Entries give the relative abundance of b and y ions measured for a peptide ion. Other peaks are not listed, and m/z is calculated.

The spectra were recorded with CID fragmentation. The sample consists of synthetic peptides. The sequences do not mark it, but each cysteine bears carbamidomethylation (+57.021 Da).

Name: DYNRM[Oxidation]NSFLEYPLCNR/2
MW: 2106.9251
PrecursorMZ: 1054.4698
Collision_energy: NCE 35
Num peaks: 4
659.329 15 y5
822.393 38 y6
996.956 100 y15^2+
1286.547 23 b10

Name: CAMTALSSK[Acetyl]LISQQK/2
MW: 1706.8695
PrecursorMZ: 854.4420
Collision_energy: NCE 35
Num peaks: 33
275.171 6 y2
363.116 7 b3
403.230 14 y3
443.771 1 y7^2+
464.163 4 b4
490.262 100 y4
535.200 6 b5
603.346 29 y5
609.815 1 b11^2+
622.864 1 y11^2+
648.284 17 b6
653.331 1 b12^2+
673.388 3 y12^2+
716.430 23 y6
717.360 12 b13^2+
735.316 8 b7
738.908 3 y13^2+
774.427 1 y14^2+
781.389 4 b14^2+
822.348 28 b8
886.536 16 y7
973.568 29 y8
992.454 11 b9
1060.600 53 y9
1105.538 23 b10
1173.684 31 y10
1218.622 82 b11
1244.721 14 y11
1305.654 25 b12
1345.769 10 y12
1433.713 10 b13
1476.809 3 y13
1561.771 12 b14

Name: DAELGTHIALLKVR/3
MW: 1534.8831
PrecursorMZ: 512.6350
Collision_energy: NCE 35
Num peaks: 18
187.071 18 b2
274.187 2 y2
314.729 1 y5^2+
316.114 26 b3
402.282 5 y3
429.198 8 b4
454.727 1 b9^2+
475.319 5 y8^2+
486.219 3 b5
525.843 11 y9^2+
554.353 77 y10^2+
610.896 68 y11^2+
628.450 4 y5
675.417 100 y12^2+
699.488 4 y6
724.326 1 b7
812.572 1 y7
908.447 2 b9